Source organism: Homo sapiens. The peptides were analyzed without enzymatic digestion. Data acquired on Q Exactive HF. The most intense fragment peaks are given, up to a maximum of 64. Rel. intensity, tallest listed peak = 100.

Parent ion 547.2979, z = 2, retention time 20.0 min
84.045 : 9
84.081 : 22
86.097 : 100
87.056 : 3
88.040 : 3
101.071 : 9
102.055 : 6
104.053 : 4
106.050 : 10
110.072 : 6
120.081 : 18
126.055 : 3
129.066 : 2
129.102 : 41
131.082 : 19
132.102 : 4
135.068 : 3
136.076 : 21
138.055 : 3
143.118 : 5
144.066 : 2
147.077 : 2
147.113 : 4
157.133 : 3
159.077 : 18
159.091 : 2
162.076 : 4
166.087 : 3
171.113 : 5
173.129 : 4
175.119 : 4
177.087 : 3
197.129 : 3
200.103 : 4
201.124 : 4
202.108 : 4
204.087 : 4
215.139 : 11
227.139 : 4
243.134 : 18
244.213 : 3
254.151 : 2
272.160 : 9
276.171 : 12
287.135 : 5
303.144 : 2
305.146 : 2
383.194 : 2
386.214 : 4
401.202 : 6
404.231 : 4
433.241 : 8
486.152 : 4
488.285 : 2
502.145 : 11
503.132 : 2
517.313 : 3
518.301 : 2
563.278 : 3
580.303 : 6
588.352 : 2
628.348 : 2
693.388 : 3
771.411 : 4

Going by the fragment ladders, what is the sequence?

The precursor at m/z 547.2979 with charge 2+ has a neutral mass of 1092.581 Da.

y ladder (C-terminus first), start = water + proton (19.018):
y1 106.050: +87.032 = S
y2 177.087: +71.037 = A
y3 305.146: +128.059 = Q
y4 433.241: +128.095 = K
y5 580.303: +147.062 = F
y6 693.388: +113.085 = L/I
MH+ - last y ion: 400.20 = a gap (residues unknown)

b ladder as read from the N-terminus, with a proton (1.007) as the base:
b2 159.077: +158.070 = maybe A + S, or G + T; order not shown
b3 272.160: +113.083 = L/I
b4 401.202: +129.042 = E

Reading, N- to C-terminus: {158.070}LELFKQAS (unresolved stretches are given as masses). Read L as L or I.

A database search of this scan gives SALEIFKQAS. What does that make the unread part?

158.070 = SA (calculated 158.069)
Its calculated mass is 1092.582 Da, and the precursor gives 1092.581.

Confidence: very high, 99%
Assigned peaks: y(1) (106.050), y(2) (177.087), y(3) (305.146), y(4) (433.241), y(5) (580.303), y(6) (693.388), b(2) (159.077), b(3) (272.160), b(4) (401.202), y(1)-H2O (88.040), y(3)-H2O (287.135), y(5)-NH3 (563.278), b(3)-H2O (254.151), b(4)-H2O (383.194), a(2) (131.082), internal QA (200.103), internal LE-CO (215.139), internal LE (243.134), internal FK (276.171), internal FKQ (404.231), internal IFKQ (517.313), internal EIFK (518.301), immonium E-H2O (84.045), immonium K-NH3 (84.081), immonium L/I (86.097), immonium Q (101.071), immonium E (102.055), immonium F (120.081)